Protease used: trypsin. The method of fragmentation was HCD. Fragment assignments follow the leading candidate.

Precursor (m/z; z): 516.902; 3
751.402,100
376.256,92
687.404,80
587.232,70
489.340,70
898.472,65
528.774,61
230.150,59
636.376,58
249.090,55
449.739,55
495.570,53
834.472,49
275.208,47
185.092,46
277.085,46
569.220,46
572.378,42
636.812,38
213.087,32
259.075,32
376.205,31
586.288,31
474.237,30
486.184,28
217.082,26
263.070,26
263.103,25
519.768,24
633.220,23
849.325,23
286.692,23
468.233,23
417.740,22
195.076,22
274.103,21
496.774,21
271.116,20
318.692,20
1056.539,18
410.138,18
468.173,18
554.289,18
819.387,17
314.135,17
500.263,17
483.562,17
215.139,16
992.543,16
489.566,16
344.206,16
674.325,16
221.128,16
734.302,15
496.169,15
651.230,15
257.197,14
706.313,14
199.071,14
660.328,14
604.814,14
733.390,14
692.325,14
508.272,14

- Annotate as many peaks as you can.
  275.208: y2 +KK; 376.256: y3 +T; 489.340: y4 +I; 636.376: y5 +M(ox); 318.692: y5 2+; 751.402: y6 +D; 376.205: y6 2+; 898.472: y7 +F; 449.739: y7 2+; 500.263: y8 2+ +T; 1056.539: y9 +G; 528.774: y9 2+; 586.288: y10 2+ +D; 636.812: y11 2+ +T; 277.085: b2 +M(ox)E; 651.230: b6; 257.197: y2-H2O; 572.378: y5-CH4SO; 286.692: y5-CH4SO 2+; 687.404: y6-CH4SO; 733.390: y6-H2O; 344.206: y6-CH4SO 2+; 834.472: y7-CH4SO; 417.740: y7-CH4SO 2+; 992.543: y9-CH4SO; 496.774: y9-CH4SO 2+; 519.768: y9-H2O 2+; 554.289: y10-CH4SO 2+; 604.814: y11-CH4SO 2+; 692.325: y12-H2O 2+; 213.087: b2-CH4SO; 259.075: b2-H2O; 314.135: b3-CH4SO; 486.184: b5-CH4SO; 587.232: b6-CH4SO; 633.220: b6-H2O; 734.302: b7-CH4SO; 849.325: b8-CH4SO; 249.090: a2; 495.570: precursor-CH4SO 3+; 199.071: internal-TD-H2O; 215.139: internal-IT; 217.082: internal-TD; 230.150: internal-TK; 263.070: internal-DM(ox); 263.103: internal-FD; 274.103: internal-TDG; 410.138: internal-FDM(ox)

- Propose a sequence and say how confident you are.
  M(ox)ETDGTFDM(ox)ITKK
Probability correct: 0.99

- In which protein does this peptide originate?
  Small ribosomal subunit protein uS2 (rpsB, Q8KBK6), residues 121 to 133.

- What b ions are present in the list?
  b2 and b6.

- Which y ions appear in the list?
  y2, y3, y4, y5, y6, y7, y8, y9, y10 and y11.

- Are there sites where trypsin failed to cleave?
  Number missed: 1, directly after K12.